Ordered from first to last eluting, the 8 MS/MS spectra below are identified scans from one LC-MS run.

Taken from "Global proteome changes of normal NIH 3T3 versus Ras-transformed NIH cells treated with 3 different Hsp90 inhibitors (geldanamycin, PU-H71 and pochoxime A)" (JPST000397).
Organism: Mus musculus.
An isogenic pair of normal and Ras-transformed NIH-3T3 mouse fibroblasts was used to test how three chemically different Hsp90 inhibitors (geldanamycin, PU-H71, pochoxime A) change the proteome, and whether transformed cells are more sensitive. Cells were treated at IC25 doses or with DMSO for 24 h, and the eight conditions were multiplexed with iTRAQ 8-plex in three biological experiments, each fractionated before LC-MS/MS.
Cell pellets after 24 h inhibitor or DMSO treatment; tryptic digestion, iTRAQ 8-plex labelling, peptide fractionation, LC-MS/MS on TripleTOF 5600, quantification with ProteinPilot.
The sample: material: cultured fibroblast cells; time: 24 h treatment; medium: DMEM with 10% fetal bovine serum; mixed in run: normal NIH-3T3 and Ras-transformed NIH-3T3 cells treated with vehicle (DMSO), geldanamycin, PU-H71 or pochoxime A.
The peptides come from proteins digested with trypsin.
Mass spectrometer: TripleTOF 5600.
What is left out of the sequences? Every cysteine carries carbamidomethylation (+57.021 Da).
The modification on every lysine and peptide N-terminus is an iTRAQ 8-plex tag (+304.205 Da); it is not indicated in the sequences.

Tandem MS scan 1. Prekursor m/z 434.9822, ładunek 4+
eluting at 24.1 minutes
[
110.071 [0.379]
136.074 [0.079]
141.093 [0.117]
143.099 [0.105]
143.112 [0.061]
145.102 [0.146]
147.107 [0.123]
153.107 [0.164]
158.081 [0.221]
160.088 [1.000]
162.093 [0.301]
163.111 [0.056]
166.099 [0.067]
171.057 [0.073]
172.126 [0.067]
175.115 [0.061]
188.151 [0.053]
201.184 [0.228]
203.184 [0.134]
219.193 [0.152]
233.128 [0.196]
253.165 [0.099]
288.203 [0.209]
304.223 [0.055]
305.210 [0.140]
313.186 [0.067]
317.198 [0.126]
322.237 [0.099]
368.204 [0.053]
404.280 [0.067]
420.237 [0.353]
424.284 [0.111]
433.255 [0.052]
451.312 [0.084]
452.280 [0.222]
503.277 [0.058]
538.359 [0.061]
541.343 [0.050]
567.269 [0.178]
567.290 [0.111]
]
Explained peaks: {"y1 +K": 451.31, "y2 +S": 538.36, "b1 +D": 420.24, "b2 +M[+15.9949]": 567.27, "b2-CH4SO": 503.28, "imm(Y)": 136.07, "cleaved tag": 305.21}
Candidates, best first:
* DM[+15.9949]PYQPFSK (prob. 90%)

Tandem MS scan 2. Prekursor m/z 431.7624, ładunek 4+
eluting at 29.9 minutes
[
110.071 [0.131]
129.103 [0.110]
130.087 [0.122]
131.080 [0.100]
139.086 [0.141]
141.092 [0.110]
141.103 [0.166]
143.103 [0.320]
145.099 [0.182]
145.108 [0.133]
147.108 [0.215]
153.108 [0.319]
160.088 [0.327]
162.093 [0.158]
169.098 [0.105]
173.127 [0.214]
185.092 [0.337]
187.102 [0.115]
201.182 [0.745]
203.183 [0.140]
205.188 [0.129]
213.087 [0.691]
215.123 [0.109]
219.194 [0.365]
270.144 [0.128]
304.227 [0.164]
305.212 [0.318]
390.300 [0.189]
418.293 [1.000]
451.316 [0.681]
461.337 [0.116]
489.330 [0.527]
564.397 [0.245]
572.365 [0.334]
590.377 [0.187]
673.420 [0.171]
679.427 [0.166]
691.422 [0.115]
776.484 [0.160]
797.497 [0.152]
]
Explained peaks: {"y1 +K": 451.32, "y2 +L": 564.40, "y3 +D": 679.43, "y4 +P": 776.48, "b1 +L": 418.29, "b2 +A": 489.33, "b3 +T": 590.38, "b4 +T": 691.42, "b3-H2O": 572.37, "b4-H2O": 673.42, "a1": 390.30, "a2": 461.34, "cleaved tag": 305.21}
Candidates, best first:
* LATTVSAPDLK (prob. 99%)

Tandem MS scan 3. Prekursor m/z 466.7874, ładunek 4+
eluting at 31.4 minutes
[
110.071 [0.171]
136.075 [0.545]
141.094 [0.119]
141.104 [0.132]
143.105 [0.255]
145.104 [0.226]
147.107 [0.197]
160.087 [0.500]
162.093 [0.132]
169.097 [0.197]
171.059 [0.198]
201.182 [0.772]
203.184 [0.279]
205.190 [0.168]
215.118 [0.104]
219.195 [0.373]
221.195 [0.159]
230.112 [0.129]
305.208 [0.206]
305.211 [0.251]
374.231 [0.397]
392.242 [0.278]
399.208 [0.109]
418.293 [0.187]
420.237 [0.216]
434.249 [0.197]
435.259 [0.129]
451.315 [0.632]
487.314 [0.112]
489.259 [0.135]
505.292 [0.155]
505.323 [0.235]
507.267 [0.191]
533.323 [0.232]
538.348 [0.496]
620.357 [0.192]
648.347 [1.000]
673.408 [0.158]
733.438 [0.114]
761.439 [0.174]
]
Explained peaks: {"y1 +K": 451.32, "b1 +S": 392.24, "b2 +L": 505.32, "b4 +PA": 673.41, "y4-NH3": 733.44, "b2-H2O": 487.31, "cleaved tag": 305.21}
Candidates, best first:
* SLPALTQVPTTK (prob. 90%)

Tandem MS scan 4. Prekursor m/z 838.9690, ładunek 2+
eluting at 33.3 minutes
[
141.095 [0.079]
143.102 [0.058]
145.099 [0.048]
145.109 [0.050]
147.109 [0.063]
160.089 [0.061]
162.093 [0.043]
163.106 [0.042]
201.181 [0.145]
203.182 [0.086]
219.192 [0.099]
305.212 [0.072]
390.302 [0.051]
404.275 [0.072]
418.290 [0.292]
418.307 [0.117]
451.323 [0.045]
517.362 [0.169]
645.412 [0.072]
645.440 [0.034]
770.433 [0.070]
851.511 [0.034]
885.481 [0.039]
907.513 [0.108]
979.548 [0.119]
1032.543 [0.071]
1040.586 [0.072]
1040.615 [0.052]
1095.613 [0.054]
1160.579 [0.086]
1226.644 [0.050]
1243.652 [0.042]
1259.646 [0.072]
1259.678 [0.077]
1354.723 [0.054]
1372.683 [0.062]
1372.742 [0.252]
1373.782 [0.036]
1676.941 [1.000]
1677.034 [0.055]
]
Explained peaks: {"y1 +K": 451.32, "y4 +TSM": 770.43, "y5 +D": 885.48, "y6 +F": 1032.54, "y7 +Q": 1160.58, "y8 +V": 1259.65, "b1 +L": 418.29, "b2 +V": 517.36, "b3 +Q": 645.41, "b5 +FD": 907.51, "b7 +TS": 1095.61, "b8 +M": 1226.64, "a1": 390.30, "parent": 1676.94, "cleaved tag": 305.21}
Candidates, best first:
* LVQFDTSMK (prob. 99%)

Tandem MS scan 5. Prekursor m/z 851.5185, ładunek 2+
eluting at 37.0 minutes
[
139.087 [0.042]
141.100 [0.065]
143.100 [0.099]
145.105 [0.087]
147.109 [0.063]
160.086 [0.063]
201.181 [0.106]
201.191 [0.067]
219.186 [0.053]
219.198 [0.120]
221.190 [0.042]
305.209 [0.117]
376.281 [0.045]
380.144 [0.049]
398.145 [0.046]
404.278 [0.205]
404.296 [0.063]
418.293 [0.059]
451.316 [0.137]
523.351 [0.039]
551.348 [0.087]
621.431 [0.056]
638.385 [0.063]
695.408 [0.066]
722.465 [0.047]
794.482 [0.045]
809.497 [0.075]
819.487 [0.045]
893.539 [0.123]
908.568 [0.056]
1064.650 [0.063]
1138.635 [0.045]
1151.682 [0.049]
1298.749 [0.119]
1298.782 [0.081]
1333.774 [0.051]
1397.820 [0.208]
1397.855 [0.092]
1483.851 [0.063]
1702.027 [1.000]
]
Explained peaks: {"y1 +K": 451.32, "y3 +GL": 621.43, "y4 +T": 722.47, "y5 +S": 809.50, "y6 +V": 908.57, "y8 +GV": 1064.65, "y9 +S": 1151.68, "y10 +F": 1298.75, "b1 +V": 404.28, "b2 +F": 551.35, "b3 +S": 638.39, "b4 +G": 695.41, "b5 +V": 794.48, "b6 +V": 893.54, "b9 +STG": 1138.64, "a1": 376.28, "a2": 523.35, "parent": 1702.03, "cleaved tag": 305.21}
Candidates, best first:
* VFSGVVSTGLK (prob. 99%)

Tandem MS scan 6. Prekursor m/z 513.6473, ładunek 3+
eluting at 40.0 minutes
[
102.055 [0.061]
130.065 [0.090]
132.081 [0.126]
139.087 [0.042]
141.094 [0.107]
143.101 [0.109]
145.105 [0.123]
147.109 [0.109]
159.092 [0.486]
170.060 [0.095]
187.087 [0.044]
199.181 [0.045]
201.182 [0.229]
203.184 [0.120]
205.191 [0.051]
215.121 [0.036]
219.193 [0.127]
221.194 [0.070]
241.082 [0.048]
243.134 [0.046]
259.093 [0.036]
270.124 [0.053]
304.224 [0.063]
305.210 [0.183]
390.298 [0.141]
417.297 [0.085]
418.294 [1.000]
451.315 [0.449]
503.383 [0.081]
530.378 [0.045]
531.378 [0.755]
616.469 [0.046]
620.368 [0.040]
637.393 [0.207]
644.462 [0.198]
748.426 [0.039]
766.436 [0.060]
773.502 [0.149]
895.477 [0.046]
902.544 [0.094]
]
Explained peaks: {"y1 +K": 451.32, "y2 +W": 637.39, "y3 +E": 766.44, "y4 +E": 895.48, "b1 +I": 418.29, "b2 +L": 531.38, "b3 +I": 644.46, "b4 +E": 773.50, "b5 +E": 902.54, "y2-NH3": 620.37, "y3-H2O": 748.43, "a1": 390.30, "a2": 503.38, "a3": 616.47, "internal EE-H2O": 241.08, "internal IE": 243.13, "internal EE": 259.09, "imm(E)": 102.06, "imm(W)": 159.09, "cleaved tag": 305.21}
Candidates, best first:
* ILIEEWK (prob. 99%)

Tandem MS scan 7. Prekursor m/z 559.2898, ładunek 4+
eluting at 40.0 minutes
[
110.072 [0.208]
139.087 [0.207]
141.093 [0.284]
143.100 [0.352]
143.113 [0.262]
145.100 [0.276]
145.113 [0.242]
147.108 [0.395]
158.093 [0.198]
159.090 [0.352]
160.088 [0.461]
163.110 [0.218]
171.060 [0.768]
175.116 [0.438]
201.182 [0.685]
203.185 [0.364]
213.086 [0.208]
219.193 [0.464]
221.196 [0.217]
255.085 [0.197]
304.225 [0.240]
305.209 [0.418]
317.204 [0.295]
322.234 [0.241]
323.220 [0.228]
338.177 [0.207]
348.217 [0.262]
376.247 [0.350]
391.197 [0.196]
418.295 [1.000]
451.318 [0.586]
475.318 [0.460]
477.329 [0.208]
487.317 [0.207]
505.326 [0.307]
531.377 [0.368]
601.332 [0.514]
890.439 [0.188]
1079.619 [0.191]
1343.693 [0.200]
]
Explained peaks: {"y1 +R": 175.12, "y3 +TD": 391.20, "y5 +PL": 601.33, "y8 +SMA": 890.44, "b1 +L": 418.30, "b2 +S": 505.33, "y1-NH3": 158.09, "b2-H2O": 487.32, "a2": 477.33, "imm(W)": 159.09, "cleaved tag": 305.21}
Candidates, best first:
* LSLWDGRPDSMAPLTDR (prob. 90%)

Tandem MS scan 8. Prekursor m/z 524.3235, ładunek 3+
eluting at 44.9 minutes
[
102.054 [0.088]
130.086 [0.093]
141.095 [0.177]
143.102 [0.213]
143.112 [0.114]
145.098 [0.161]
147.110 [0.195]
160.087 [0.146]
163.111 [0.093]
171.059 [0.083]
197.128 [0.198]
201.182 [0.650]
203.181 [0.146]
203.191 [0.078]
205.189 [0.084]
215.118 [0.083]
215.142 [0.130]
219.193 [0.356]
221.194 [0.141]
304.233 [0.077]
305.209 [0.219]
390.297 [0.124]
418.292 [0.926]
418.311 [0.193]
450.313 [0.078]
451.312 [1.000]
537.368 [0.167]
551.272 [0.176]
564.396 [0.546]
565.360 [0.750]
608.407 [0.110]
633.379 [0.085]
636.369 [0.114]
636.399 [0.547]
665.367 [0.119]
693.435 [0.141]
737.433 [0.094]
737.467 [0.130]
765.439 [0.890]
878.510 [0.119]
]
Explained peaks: {"y1 +K": 451.31, "y2 +I": 564.40, "y3 +E": 693.44, "b1 +L": 418.29, "b2 +F": 565.36, "b3 +A": 636.40, "b4 +E": 765.44, "b5 +L": 878.51, "a1": 390.30, "a2": 537.37, "a3": 608.41, "imm(E)": 102.05, "cleaved tag": 305.21}
Candidates, best first:
* LFAELEIK (prob. 99%)